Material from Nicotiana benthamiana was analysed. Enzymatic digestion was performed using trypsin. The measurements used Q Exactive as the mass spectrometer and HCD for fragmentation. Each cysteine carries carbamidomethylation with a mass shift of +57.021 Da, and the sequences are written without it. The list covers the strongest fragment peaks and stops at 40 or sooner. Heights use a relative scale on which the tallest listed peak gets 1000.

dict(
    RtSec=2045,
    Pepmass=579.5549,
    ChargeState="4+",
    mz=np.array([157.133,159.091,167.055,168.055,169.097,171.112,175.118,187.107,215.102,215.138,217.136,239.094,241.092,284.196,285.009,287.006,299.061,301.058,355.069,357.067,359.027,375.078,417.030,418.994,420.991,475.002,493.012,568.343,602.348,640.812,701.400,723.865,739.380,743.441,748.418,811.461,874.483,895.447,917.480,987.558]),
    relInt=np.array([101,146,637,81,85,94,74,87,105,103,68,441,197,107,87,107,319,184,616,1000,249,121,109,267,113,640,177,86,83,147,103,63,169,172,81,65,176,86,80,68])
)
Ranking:
  VDAIKETLENDEEKVGADIVK, probability 0.60
Measured neutral mass: 2314.190 Da
Peak annotations:
187.107: a2
215.102: b2
602.348: y6
739.380: y20^3